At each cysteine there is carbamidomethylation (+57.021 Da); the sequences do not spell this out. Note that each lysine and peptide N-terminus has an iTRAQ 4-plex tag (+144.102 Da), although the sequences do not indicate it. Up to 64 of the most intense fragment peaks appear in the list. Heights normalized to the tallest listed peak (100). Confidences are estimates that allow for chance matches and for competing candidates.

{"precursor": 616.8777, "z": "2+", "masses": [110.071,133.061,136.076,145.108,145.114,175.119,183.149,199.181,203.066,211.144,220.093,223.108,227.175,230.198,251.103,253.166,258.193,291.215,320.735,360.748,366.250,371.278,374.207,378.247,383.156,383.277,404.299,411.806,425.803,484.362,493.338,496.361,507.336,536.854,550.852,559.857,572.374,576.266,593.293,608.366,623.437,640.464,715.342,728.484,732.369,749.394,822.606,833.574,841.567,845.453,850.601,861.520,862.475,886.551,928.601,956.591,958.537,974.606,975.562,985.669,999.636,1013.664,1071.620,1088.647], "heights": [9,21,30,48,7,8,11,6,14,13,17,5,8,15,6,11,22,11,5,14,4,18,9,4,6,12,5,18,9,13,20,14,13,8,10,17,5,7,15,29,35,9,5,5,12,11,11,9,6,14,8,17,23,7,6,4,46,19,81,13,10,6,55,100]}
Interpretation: ILIRPLYSN
Assignment confidence: 99%
Modifications: only the fixed ones
Precursor error: -0.2 ppm
Bonds covered: 7 of 8
Residues whose order the peaks leave open: P5-L6
Peak labels: 133.061 (y1), 136.076 (Imm-Y), 145.108 (intact tag), 183.149 (internal PL-28), 199.181 (internal LI-28), 203.066 (y2-17), 211.144 (internal PL), 220.093 (y2), 223.108 (internal YS-28), 227.175 (internal LI), 230.198 (a1), 251.103 (internal YS), 258.193 (b1), 320.735 (b4^2), 360.748 (b5-17^2), 371.278 (b2), 374.207 (internal PLY), 383.156 (y3), 383.277 (internal LIR), 425.803 (b6^2), 484.362 (b3), 507.336 (b7^2), 550.852 (b8^2), 576.266 (y5-17), 593.293 (y5), 608.366 (parent-17^2), 623.437 (b4-17), 640.464 (b4), 732.369 (y6-17), 749.394 (y6), 822.606 (a6), 833.574 (b6-17), 845.453 (y7-17), 850.601 (b6), 862.475 (y7), 958.537 (y8-17), 975.562 (y8), 985.669 (a7), 1013.664 (b7)

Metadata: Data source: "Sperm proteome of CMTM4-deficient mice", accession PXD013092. Species of origin: Mus musculus. The protease used was trypsin. Mass spectrometer used: Q Exactive.